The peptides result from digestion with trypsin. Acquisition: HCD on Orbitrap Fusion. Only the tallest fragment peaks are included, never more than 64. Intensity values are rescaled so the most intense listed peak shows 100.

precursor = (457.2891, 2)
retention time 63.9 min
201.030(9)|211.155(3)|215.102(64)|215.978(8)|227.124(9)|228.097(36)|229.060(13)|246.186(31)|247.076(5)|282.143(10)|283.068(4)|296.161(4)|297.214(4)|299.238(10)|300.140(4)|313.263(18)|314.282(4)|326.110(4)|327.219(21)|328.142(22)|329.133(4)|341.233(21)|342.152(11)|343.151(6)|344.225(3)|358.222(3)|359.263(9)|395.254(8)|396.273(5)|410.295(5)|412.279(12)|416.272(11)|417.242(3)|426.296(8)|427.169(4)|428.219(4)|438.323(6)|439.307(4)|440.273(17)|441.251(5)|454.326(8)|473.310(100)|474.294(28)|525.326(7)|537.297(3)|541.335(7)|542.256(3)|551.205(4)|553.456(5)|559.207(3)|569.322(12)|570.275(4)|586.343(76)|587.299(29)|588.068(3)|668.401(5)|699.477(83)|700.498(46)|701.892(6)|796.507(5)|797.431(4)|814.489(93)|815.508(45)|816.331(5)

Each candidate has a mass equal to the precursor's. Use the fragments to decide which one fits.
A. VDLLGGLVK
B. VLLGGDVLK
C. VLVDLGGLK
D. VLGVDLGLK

Option A.

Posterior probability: 0.99
Peak identities: [(215.102, "b2"), (246.186, "y2"), (359.263, "y3"), (416.272, "y4"), (473.310, "y5"), (537.297, "b6-H2O"), (668.401, "b7"), (699.477, "y7"), (796.507, "y8-H2O"), (814.489, "y8")]